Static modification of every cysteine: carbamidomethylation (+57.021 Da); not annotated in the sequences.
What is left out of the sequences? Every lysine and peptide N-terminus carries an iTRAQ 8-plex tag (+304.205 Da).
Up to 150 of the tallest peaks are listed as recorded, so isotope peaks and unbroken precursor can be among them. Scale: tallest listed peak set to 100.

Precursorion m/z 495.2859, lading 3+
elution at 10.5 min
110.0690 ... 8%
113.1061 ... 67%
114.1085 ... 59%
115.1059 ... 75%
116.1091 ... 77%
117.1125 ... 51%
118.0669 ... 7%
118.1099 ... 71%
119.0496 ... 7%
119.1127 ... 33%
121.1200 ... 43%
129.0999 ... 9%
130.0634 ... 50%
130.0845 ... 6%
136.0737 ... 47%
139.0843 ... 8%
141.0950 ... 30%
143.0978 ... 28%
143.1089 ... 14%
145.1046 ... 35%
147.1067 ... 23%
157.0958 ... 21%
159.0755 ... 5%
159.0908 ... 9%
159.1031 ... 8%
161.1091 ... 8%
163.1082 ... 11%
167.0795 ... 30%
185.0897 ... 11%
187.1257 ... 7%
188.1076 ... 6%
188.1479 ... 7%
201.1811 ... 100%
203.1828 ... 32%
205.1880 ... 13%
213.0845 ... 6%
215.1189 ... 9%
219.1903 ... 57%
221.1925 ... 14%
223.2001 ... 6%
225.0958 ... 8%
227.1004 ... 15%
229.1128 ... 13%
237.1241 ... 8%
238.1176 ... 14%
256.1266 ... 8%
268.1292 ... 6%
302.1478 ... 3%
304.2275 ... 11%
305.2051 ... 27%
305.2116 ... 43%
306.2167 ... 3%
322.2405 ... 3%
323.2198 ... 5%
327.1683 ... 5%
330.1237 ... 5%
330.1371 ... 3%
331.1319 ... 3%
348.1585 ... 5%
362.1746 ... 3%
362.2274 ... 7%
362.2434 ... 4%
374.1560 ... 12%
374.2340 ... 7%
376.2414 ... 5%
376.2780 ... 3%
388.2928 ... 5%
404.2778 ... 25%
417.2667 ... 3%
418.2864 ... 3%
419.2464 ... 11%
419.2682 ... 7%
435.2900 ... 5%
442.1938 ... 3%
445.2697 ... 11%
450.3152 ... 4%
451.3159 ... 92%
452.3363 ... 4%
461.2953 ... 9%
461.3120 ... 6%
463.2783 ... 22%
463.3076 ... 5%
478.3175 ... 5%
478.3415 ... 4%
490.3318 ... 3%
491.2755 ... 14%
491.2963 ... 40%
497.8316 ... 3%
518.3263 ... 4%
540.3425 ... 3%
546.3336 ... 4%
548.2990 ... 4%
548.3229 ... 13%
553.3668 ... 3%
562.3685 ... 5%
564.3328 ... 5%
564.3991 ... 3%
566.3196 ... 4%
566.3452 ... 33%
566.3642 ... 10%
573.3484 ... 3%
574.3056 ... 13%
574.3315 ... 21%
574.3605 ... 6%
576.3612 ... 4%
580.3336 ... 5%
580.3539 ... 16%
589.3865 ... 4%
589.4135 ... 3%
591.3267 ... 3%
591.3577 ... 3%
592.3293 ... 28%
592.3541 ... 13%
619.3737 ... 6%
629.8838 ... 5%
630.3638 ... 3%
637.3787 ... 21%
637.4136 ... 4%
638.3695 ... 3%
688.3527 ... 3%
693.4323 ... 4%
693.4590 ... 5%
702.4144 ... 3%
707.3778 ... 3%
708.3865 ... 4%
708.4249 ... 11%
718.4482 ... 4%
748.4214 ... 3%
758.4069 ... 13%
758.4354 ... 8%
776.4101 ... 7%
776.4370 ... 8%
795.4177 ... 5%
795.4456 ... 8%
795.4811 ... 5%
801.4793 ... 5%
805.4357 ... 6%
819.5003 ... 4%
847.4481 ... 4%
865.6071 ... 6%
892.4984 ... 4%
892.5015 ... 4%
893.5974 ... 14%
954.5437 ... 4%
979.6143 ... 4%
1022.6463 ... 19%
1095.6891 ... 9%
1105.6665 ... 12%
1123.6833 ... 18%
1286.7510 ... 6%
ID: WTPSAADK - high, 99%
Chemical formula: C53[13C]14H106N16[15N]2O19
Monoisotopic mass: 1482.8292 Da
Mass error: +4.5 ppm
Cleavages seen: 7 of 7
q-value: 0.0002
Precursor neutral mass: 1482.836 Da
Peak assignments:
tag reporter: 113.1061
tag reporter: 114.1085
tag reporter: 115.1059
tag reporter: 116.1091
tag reporter: 117.1125
tag reporter: 118.1099
tag reporter: 119.1127
tag reporter: 121.1200
immonium W: 159.0908
int PSA-H2O: 238.1176
int PSA: 256.1266
whole tag: 305.2116
whole tag M+1: 306.2167
int PSAAD: 442.1938
y1: 451.3159
b1: 491.2963
y2-H2O: 548.3229
a2: 564.3328
y2: 566.3452
b2-H2O: 574.3315
b2: 592.3293
y3-H2O: 619.3737
y3: 637.3787
y4: 708.4249
a4: 748.4214
b4-H2O: 758.4069
b4: 776.4370
y5: 795.4456
b5: 847.4481
y6: 892.4984
Likely interfering peptide: VGKETYLEK (4+, m/z 495.55): y2 580.3539, b3 893.5974, b4 1022.6463, b5 1123.6833, b6 1286.7510

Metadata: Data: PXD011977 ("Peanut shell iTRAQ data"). Species of origin: Arachis hypogaea. Sample details: run type: fraction series; material: shell; extract: high-pH reversed-phase peptide fraction; itraq channels: mixed treatment conditions. Protease for the digest: trypsin. Mass spectrometer used: TripleTOF 5600.